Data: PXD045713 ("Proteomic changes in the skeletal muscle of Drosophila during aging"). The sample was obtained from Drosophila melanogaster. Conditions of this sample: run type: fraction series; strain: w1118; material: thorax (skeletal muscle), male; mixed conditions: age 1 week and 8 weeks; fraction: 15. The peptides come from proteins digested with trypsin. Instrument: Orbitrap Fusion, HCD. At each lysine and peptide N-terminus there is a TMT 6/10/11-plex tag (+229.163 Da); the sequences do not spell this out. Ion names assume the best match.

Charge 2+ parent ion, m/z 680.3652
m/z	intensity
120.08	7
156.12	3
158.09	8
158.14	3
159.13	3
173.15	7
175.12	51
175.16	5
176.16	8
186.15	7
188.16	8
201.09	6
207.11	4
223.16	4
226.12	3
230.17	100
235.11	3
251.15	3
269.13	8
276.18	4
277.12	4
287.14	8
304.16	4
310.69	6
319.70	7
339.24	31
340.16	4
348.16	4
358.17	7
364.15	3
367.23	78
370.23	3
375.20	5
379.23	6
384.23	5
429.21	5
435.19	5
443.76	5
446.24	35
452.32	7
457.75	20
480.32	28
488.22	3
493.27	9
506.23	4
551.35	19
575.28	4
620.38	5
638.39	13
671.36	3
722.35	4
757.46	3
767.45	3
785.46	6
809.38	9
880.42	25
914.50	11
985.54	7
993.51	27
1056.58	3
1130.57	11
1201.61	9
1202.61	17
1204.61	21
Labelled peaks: 175.12 is y(1), 304.16 is y(2), 375.20 is y(3), 446.24 is y(4), 575.28 is y(5), 722.35 is y(6), 809.38 is y(7), 880.42 is y(8), 993.51 is y(9), 367.23 is b(1), 480.32 is b(2), 551.35 is b(3), 638.39 is b(4), 785.46 is b(5), 914.50 is b(6), 457.75 is b(6)^2, 985.54 is b(7), 493.27 is b(7)^2, 1056.58 is b(8), 158.09 is y(1)-17, 287.14 is y(2)-17, 358.17 is y(3)-17, 429.21 is y(4)-17, 620.38 is b(4)-18, 767.45 is b(5)-18, 384.23 is b(5)-18^2, 339.24 is a(1), 452.32 is a(2), 757.46 is a(5), 671.36 is p-18^2, 201.09 is EA internal, 207.11 is SF-28 internal, 235.11 is SF internal, 277.12 is FE internal, 348.16 is FEA internal, 364.15 is SFE internal, 435.19 is ASFE internal, 120.08 is imm. F, 230.17 is whole tag
Interpretation: HIASFEAAER (99%)
Modifications: only the fixed ones
Calculated mass: 1358.7146 Da
Precursor error: +1.0 ppm
Explained intensity: 78%
Source protein: Probable elongation factor 1-beta (eEF1beta, O96827)
Protein positions: 58-67
Observed mass: 1358.716 Da
Order not fixed by the main ion series: none